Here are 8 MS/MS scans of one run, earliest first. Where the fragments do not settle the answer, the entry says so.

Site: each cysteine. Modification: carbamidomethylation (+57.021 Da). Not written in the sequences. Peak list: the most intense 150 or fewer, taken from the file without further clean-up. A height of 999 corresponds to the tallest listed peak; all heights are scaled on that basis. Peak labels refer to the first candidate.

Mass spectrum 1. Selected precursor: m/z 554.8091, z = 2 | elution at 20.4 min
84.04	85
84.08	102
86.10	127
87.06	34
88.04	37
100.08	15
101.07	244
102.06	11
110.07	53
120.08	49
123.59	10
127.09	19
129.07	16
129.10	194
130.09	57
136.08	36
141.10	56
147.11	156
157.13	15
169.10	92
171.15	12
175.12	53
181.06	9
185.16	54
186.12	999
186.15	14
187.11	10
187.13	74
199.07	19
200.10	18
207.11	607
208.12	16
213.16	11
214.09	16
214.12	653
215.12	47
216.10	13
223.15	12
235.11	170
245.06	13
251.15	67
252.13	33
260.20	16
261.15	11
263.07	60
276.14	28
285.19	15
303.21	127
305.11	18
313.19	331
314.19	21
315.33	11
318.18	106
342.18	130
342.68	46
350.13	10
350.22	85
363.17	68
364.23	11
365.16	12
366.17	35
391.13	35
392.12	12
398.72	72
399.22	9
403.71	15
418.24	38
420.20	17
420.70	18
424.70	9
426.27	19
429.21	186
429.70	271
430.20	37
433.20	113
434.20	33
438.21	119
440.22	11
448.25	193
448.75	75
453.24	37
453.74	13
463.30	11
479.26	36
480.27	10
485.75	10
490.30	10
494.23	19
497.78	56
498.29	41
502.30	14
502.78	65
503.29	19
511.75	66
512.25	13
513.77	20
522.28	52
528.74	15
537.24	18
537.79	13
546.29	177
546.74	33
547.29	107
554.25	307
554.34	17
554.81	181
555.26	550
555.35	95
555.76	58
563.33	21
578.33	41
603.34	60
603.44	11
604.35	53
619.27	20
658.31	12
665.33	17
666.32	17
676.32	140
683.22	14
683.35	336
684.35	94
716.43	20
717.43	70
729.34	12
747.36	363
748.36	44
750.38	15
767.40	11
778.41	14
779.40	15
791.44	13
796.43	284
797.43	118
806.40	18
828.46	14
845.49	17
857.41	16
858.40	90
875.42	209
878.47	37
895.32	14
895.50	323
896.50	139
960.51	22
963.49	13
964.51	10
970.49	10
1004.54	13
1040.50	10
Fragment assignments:
147.11	y1+
261.15	y2+
318.18	y3+
433.20	y4+
546.29	y5+
683.35	y6+
342.18	y6++
796.43	y7+
398.72	y7++
895.50	y8+
448.25	y8++
497.78	y9++
214.12	b2+
313.19	b3+
426.27	b4+
563.33	b5+
791.44	b7+
129.10	y1-H2O+
130.09	y1-NH3+
665.33	y6-H2O+
666.32	y6-NH3+
779.40	y7-NH3+
878.47	y8-NH3+
87.06	a1+
186.12	a2+
285.19	a3+
554.81	p++
185.16	int VI-CO
213.16	int VI
223.15	int IH-CO
251.15	int IH
350.22	int VIH
364.23	int IHL
366.17	int HLD
463.30	int VIHL
479.26	int IHLD
84.08	Imm-K-NH3
86.10	Imm-L/I
88.04	Imm-D
110.07	Imm-H
187.13	a2+ M+1
215.12	b2+ M+1
314.19	b3+ M+1
342.68	y6++ M+1
448.75	y8++ M+1
498.29	y9++ M+1
547.29	y5+ M+1
684.35	y6+ M+1
797.43	y7+ M+1
896.50	y8+ M+1
Best candidate: NVVIHLDGNK (medium)

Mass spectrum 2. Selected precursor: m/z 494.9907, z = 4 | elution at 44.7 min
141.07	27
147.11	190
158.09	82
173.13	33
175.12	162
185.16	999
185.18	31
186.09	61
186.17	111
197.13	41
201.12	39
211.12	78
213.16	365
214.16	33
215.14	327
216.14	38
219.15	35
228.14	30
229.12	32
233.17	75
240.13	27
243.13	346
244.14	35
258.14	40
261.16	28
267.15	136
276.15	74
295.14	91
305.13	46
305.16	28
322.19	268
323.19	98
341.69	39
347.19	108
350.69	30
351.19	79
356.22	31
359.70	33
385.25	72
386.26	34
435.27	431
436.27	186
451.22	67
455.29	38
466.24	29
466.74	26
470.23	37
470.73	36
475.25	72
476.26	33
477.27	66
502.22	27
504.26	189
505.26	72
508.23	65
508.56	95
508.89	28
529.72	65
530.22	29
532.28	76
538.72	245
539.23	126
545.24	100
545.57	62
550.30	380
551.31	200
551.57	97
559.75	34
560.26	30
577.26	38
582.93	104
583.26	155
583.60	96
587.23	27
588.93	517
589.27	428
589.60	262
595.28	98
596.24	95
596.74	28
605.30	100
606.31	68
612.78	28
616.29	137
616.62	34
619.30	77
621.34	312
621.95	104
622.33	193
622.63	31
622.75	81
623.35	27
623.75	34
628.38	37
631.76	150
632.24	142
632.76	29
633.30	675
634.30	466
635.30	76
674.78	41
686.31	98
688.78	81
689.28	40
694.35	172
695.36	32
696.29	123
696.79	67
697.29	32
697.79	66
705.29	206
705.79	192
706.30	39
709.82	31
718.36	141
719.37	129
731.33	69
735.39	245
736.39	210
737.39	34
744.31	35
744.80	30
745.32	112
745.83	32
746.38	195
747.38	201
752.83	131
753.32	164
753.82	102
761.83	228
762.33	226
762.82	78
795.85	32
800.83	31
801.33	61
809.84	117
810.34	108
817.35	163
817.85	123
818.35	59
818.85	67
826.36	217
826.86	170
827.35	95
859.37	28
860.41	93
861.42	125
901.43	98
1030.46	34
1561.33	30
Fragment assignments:
147.11	y1+
276.15	y2+
347.19	y3+
475.25	y5+
532.28	y6+
619.30	y7+
901.43	y10+
451.22	y10++
596.24	y12++
631.76	y13++
705.29	y14++
761.83	y15++
508.23	y15+++
826.36	y16++
588.93	y17+++
621.95	y18+++
213.16	b2+
455.29	b4+
258.14	y2-H2O+
587.23	y12-H2O++
622.75	y13-H2O++
696.29	y14-H2O++
752.83	y15-H2O++
753.32	y15-NH3++
817.35	y16-H2O++
185.16	a2+
186.09	int GGA
356.22	int IEI
186.17	a2+ M+1
214.16	b2+ M+1
476.26	y5+ M+1
508.56	y15+++ M+1
508.89	y15+++ M+2
589.27	y17+++ M+1
589.60	y17+++ M+2
596.74	y12++ M+1
696.79	y14-H2O++ M+1
697.29	y14-H2O++ M+2
705.79	y14++ M+1
706.30	y14++ M+2
753.82	y15-NH3++ M+1
762.33	y15++ M+1
817.85	y16-H2O++ M+1
818.35	y16-H2O++ M+2
818.85	y16-H2O++ M+3
826.86	y16++ M+1
Best candidate: LVIEIFADHPGQSGGAAEK with a calcium ion in place of two protons (+37.947 Da); the site is not settled (fairly high)
From protein: Myosin heavy chain, muscle (PSYICH_LOCUS1747, A0A9P0CBR1)
Position in protein: 616-634

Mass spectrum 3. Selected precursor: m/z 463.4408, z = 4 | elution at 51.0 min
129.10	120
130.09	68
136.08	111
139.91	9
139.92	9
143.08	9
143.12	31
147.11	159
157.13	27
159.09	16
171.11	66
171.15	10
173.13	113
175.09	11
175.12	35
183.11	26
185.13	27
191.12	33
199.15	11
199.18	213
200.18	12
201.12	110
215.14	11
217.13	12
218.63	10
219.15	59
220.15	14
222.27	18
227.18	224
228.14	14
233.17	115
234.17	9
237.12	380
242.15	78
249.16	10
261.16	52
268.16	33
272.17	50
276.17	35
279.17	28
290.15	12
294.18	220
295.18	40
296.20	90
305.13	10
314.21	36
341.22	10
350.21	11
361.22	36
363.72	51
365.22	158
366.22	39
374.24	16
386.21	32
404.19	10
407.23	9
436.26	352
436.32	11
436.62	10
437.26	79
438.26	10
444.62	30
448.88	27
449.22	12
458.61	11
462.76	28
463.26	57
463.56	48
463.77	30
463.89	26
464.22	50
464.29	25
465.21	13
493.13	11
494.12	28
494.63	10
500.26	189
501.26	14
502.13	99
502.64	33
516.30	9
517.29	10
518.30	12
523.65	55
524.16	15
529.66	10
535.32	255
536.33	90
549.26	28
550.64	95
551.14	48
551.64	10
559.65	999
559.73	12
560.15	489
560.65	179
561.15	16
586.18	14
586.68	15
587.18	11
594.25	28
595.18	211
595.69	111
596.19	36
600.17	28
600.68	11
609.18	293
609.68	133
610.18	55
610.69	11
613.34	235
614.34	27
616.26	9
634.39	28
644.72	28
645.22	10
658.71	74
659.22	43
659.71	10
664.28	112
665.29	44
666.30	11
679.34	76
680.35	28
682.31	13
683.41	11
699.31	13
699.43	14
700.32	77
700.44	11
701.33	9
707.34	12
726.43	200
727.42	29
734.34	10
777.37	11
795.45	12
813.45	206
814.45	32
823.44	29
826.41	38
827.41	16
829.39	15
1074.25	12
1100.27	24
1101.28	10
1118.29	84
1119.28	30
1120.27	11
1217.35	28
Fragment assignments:
147.11	y1+
294.18	y2+
365.22	y3+
183.11	y3++
436.26	y4+
218.63	y4++
535.32	y5+
268.16	y5++
634.39	y6+
616.26	y11++
1118.29	b11+
1217.35	b12+
129.10	y1-H2O+
130.09	y1-NH3+
276.17	y2-H2O+
518.30	y5-NH3+
1100.27	b11-H2O+
175.09	a2+
242.15	int VAA
341.22	int VVAA
295.18	y2+ M+1
366.22	y3+ M+1
437.26	y4+ M+1
438.26	y4+ M+2
536.33	y5+ M+1
1101.28	b11-H2O+ M+1
Best candidate: MADSGGTDDDDVVVAAFK with a calcium ion in place of two protons (+37.947 Da); the site is not settled (low)

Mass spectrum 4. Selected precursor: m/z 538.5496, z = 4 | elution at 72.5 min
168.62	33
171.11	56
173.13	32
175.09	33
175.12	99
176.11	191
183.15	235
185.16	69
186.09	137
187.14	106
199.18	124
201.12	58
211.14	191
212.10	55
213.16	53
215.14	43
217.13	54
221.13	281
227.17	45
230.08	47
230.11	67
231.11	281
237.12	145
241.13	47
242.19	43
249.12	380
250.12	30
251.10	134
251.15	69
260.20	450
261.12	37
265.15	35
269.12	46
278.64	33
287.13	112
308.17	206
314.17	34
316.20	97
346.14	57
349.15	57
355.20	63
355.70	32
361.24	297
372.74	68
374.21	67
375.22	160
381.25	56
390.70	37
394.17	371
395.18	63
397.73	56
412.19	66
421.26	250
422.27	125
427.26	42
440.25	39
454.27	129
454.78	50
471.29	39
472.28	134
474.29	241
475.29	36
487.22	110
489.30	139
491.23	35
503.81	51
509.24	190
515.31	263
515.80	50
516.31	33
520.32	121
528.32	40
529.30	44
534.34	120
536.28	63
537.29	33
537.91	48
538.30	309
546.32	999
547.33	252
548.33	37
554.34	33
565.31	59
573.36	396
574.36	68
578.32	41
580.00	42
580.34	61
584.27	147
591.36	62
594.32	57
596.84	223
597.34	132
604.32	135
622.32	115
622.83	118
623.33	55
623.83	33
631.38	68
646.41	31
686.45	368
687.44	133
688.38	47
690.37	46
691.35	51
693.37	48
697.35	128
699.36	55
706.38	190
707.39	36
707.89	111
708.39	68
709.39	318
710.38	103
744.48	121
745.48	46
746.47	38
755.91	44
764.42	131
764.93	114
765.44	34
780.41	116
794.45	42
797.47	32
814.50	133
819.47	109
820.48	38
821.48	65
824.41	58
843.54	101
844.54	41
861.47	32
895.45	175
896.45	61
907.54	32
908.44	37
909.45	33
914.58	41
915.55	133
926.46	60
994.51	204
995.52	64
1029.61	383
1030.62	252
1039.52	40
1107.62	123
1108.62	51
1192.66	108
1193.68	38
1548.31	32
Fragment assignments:
260.20	y2+
361.24	y3+
489.30	y4+
546.32	y5+
709.39	y6+
355.20	y6++
824.41	y7+
895.45	y8+
994.51	y9+
622.83	y11++
707.89	y13++
764.42	y14++
580.00	y16+++
249.12	b2+
412.19	b3+
509.24	b4+
622.32	b5+
242.19	y2-H2O+
471.29	y4-H2O+
472.28	y4-NH3+
529.30	y5-NH3+
265.15	y5-NH3++
699.36	y13-NH3++
755.91	y14-NH3++
231.11	b2-H2O+
394.17	b3-H2O+
491.23	b4-H2O+
604.32	b5-H2O+
221.13	a2+
594.32	a5+
269.12	int GQT-H2O
287.13	int GQT
308.17	int GIH
374.21	int YPL
381.25	int PLLG
421.26	int LGIH
250.12	b2+ M+1
355.70	y6++ M+1
395.18	b3-H2O+ M+1
547.33	y5+ M+1
548.33	y5+ M+2
580.34	y16+++ M+1
623.33	y11++ M+1
623.83	y11++ M+2
708.39	y13++ M+1
764.93	y14++ M+1
896.45	y8+ M+1
995.52	y9+ M+1
Best candidate: FTYPLLGIHLVADYGQTLK picked at isotope +2 (high)
PTMs: none
Formula: C103H157N23O27
Matched intensity: 43%
Bond coverage: 14 of 18
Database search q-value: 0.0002
From protein: Apolipophorin (PSYICH_LOCUS3168, A0A9P0CET2)
Position in protein: 1254-1272

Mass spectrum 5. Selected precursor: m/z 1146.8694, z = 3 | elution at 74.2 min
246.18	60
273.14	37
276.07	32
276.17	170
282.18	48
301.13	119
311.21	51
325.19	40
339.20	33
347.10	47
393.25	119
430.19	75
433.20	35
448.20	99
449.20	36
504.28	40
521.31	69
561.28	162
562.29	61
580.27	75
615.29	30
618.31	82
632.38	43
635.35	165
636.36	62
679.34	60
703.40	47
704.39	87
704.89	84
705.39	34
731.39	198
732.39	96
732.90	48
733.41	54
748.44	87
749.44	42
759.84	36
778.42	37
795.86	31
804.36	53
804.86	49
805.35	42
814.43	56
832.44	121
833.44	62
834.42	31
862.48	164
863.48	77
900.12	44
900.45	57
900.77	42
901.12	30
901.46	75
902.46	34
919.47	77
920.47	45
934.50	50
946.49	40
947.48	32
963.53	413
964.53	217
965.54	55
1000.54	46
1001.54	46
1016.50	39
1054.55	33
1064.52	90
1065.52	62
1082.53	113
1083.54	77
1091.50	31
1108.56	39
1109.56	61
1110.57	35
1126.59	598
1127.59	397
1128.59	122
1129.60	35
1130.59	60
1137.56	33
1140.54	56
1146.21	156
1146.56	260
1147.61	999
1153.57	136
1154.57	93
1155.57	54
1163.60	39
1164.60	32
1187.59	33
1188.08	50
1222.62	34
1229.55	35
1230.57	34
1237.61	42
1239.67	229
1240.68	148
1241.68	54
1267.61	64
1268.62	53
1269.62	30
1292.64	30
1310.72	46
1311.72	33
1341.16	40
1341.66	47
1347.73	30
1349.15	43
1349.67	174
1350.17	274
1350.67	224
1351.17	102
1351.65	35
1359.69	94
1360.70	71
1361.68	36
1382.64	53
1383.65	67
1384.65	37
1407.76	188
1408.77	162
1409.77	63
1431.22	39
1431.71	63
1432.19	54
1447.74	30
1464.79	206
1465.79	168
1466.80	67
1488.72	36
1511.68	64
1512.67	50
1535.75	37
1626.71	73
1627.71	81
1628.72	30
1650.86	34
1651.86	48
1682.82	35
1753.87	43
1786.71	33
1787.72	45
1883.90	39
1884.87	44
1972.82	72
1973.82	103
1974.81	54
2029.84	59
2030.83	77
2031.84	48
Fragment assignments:
246.18	y2+
393.25	y3+
521.31	y4+
635.35	y5+
748.44	y6+
862.48	y7+
963.53	y8+
1126.59	y9+
1239.67	y10+
1310.72	y11+
1407.76	y12+
704.39	y12++
1464.79	y13+
1650.86	y15+
301.13	b2+
448.20	b3+
561.28	b4+
618.31	b5+
731.39	b6+
832.44	b7+
919.47	b8+
1082.53	b9+
1153.57	b10+
1267.61	b11+
1382.64	b12+
1511.68	b13+
1626.71	b14+
1972.82	b17+
2029.84	b18+
504.28	y4-NH3+
946.49	y8-NH3+
1109.56	y9-NH3+
430.19	b3-H2O+
814.43	b7-H2O+
901.46	b8-H2O+
1064.52	b9-H2O+
805.35	b14-NH3++
273.14	a2+
703.40	a6+
276.07	int DC
282.18	int PAL
339.20	int GPAL
347.10	int CGE
449.20	b3+ M+1
562.29	b4+ M+1
636.36	y5+ M+1
704.89	y12++ M+1
705.39	y12++ M+2
732.39	b6+ M+1
749.44	y6+ M+1
833.44	b7+ M+1
863.48	y7+ M+1
902.46	b8-H2O+ M+1
964.53	y8+ M+1
965.54	y8+ M+2
1065.52	b9-H2O+ M+1
1083.54	b9+ M+1
1110.57	y9-NH3+ M+1
1127.59	y9+ M+1
1128.59	y9+ M+2
1129.60	y9+ M+3
1154.57	b10+ M+1
1155.57	b10+ M+2
1240.68	y10+ M+1
1241.68	y10+ M+2
1268.62	b11+ M+1
1269.62	b11+ M+2
1311.72	y11+ M+1
1408.77	y12+ M+1
1409.77	y12+ M+2
1465.79	y13+ M+1
1466.80	y13+ M+2
1627.71	b14+ M+1
1628.72	b14+ M+2
1651.86	y15+ M+1
1973.82	b17+ M+1
1974.81	b17+ M+2
2030.83	b18+ M+1
2031.84	b18+ M+2
Best candidate: HYFIGLTSYANDEDCGEGPALYTNLNQFVK picked at isotope +2 (high)
PTMs: only the fixed ones
Formula: C154H222N38O50S
Matched intensity: 60%
Bond coverage: 26 of 29
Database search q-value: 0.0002
From protein: Peptidase S1 domain-containing protein (PSYICH_LOCUS4044, A0A9P0GAJ6)
Position in protein: 258-287

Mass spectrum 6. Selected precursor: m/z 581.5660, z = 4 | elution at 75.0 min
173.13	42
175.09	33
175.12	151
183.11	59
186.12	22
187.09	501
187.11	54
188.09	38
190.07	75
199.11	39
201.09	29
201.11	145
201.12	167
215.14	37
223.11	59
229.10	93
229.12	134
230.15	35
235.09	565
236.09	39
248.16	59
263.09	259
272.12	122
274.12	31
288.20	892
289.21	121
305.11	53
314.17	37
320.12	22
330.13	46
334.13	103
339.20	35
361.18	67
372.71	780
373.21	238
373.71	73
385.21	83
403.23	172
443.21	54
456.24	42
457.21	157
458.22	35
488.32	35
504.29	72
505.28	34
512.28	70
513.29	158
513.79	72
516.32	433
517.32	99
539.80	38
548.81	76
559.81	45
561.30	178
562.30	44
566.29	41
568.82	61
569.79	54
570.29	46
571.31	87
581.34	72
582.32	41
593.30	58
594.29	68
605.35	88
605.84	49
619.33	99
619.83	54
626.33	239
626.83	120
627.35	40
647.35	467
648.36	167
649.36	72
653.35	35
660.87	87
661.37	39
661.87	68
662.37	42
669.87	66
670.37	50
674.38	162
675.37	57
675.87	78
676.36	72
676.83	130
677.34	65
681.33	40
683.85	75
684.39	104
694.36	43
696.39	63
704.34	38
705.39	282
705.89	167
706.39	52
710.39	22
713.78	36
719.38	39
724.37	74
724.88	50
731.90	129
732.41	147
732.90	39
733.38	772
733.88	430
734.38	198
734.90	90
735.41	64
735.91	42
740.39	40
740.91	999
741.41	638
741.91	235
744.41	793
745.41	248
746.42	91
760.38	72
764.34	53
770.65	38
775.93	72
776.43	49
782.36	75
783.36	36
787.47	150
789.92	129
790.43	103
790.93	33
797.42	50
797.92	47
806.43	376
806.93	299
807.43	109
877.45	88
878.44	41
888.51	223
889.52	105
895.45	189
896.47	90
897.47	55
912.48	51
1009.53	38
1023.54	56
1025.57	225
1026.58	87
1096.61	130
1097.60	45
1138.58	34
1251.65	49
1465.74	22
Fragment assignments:
175.12	y1+
288.20	y2+
403.23	y3+
516.32	y4+
647.35	y5+
744.41	y6+
372.71	y6++
229.12	b2+
594.29	b5+
681.33	b6+
782.36	b7+
895.45	b8+
1023.54	b9+
512.28	b9++
568.82	b10++
1251.65	b11+
626.33	b11++
675.87	b12++
1465.74	b13+
733.38	b13++
789.92	b14++
705.39	y12-H2O++
877.45	b8-H2O+
559.81	b10-H2O++
724.37	b13-H2O++
201.12	a2+
566.29	a5+
201.11	int PM-CO
215.14	int TI
229.10	int PM
330.13	int DVD
443.21	int LDVD
457.21	int DIPM
289.21	y2+ M+1
373.21	y6++ M+1
373.71	y6++ M+2
458.22	int DIPM M+1
517.32	y4+ M+1
626.83	b11++ M+1
648.36	y5+ M+1
649.36	y5+ M+2
705.89	y12-H2O++ M+1
724.88	b13-H2O++ M+1
733.88	b13++ M+1
734.38	b13++ M+2
745.41	y6+ M+1
746.42	y6+ M+2
783.36	b7+ M+1
790.43	b14++ M+1
790.93	b14++ M+2
878.44	b8-H2O+ M+1
Best candidate: IDIDHSTIKLDVDIPMLDLR picked at isotope +1 (high)
PTMs: none
Formula: C102H172N26O33S
Matched intensity: 48%
Bond coverage: 16 of 19
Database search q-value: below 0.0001
From protein: Protein takeout-like (PSYICH_LOCUS11218, A0A9P0CZE0)
Position in protein: 119-138

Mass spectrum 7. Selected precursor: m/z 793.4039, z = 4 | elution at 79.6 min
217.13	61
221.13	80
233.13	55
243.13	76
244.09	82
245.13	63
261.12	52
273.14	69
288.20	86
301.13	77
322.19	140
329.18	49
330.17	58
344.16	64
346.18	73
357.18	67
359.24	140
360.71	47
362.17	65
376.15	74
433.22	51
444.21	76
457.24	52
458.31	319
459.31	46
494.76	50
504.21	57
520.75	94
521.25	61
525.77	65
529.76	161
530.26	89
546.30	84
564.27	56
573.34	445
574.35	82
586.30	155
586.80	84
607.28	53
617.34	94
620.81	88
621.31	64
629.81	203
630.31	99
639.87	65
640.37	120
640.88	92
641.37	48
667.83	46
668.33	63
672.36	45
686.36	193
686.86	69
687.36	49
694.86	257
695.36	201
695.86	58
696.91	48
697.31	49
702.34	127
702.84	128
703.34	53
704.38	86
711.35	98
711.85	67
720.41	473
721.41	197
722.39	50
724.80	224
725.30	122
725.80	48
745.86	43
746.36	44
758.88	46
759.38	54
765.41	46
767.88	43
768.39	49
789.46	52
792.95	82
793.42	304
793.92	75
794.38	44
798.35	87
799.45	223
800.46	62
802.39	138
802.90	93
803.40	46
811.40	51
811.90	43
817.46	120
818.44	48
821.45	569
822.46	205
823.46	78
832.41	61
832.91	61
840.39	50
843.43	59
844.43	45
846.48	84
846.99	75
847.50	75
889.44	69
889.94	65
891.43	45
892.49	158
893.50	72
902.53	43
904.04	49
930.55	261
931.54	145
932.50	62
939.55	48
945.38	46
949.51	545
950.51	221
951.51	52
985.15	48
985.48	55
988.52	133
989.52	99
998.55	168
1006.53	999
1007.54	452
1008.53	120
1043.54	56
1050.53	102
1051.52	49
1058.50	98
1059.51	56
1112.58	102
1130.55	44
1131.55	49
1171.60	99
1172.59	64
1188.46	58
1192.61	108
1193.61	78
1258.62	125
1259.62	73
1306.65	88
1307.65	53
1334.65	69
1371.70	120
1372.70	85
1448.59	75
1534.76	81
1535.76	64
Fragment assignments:
288.20	y2+
359.24	y3+
458.31	y4+
573.34	y5+
720.41	y6+
360.71	y6++
821.45	y7+
892.49	y8+
949.51	y9+
1006.53	y10+
1192.61	y11+
1306.65	y12+
1043.54	b9+
1130.55	b10+
1258.62	b11+
629.81	b11++
1371.70	b12+
686.36	b12++
1534.76	b13+
767.88	b13++
811.40	b14++
988.52	y10-H2O+
494.76	y10-H2O++
891.43	y16-NH3++
620.81	b11-H2O++
758.88	b13-H2O++
759.38	b13-NH3++
802.39	b14-H2O++
217.13	int PF-CO
243.13	int LE
244.09	int EN
245.13	int PF
273.14	int NW-CO
301.13	int NW
329.18	int SQL
330.17	int SLE
357.18	int LEN
362.17	int FDV
444.21	int SLEN
459.31	y4+ M+1
621.31	b11-H2O++ M+1
630.31	b11++ M+1
686.86	b12++ M+1
687.36	b12++ M+2
721.41	y6+ M+1
768.39	b13++ M+1
802.90	b14-H2O++ M+1
803.40	b14-H2O++ M+2
811.90	b14++ M+1
822.46	y7+ M+1
823.46	y7+ M+2
893.50	y8+ M+1
950.51	y9+ M+1
989.52	y10-H2O+ M+1
1007.54	y10+ M+1
1008.53	y10+ M+2
1131.55	b10+ M+1
1193.61	y11+ M+1
1259.62	b11+ M+1
1307.65	y12+ M+1
1372.70	b12+ M+1
1535.76	b13+ M+1
Best candidate: ISPFVTHNFSQLYSLENWGGATFDVALR picked at isotope +1 (high)
PTMs: none
Formula: C147H213N37O42
Matched intensity: 53%
Bond coverage: 17 of 27
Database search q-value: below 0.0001
From protein: Pyruvate carboxylase (PSYICH_LOCUS11609, A0A9P0CYZ9)
Position in protein: 596-623

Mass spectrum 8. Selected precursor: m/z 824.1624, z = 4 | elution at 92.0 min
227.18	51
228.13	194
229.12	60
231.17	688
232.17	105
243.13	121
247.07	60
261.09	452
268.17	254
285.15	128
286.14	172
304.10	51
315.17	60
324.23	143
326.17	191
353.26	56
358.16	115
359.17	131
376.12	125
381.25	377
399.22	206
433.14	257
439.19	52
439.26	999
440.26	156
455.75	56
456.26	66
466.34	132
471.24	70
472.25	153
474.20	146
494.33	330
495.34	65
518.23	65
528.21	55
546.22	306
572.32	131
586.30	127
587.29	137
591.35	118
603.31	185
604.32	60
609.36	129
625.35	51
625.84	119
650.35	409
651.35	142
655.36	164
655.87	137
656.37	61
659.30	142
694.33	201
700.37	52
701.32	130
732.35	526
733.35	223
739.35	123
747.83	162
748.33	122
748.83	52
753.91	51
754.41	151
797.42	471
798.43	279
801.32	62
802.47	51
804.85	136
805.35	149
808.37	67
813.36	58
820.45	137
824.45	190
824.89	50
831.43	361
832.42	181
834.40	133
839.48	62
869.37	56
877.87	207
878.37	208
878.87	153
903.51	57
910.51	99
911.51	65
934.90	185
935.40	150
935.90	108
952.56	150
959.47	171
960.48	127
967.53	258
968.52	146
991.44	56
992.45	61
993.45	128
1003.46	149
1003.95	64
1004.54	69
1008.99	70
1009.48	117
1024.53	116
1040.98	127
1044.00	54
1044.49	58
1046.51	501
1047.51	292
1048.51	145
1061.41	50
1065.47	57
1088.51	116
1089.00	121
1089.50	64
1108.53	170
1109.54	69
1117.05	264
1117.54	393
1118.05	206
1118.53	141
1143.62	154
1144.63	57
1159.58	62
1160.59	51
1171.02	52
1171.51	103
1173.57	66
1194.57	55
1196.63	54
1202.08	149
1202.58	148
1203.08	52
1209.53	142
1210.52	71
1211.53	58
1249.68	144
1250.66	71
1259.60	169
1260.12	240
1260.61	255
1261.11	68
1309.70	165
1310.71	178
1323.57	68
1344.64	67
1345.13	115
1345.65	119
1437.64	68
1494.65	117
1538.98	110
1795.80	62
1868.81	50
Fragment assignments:
231.17	y2+
268.17	b3+
381.25	b4+
494.33	b5+
609.36	b6+
820.45	b8+
967.53	b9+
1202.08	b22++
1344.64	b25++
992.45	y18-NH3++
1040.98	y19-NH3++
591.35	b6-H2O+
353.26	a4+
466.34	a5+
232.17	y2+ M+1
495.34	b5+ M+1
1202.58	b22++ M+1
1203.08	b22++ M+2
Best candidate: GLPLIDPNFINPSQMHLPSDSEIGDMEIIV picked at isotope +2 (fairly high)
PTMs: none
Formula: C146H231N35O47S2
Matched intensity: 15%
Bond coverage: 9 of 29
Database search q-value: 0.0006
From protein: NADH dehydrogenase [ubiquinone] 1 beta subcomplex subunit 11, mitochondrial (PSYICH_LOCUS2101, A0A9P0CDV6)
Position in protein: 109-138

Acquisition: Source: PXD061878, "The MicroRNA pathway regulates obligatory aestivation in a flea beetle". Sample organism: Psylliodes chrysocephalus. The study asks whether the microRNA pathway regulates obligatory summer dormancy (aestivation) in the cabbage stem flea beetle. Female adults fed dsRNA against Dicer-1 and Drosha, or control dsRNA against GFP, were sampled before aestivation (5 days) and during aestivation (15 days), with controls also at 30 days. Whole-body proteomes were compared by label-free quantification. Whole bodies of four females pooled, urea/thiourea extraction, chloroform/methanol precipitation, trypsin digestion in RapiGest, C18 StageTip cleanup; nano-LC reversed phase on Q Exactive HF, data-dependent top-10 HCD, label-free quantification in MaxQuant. Sample details: material: whole body, adult females (pool of 4). The proteins were cleaved with trypsin. Fragmented using HCD.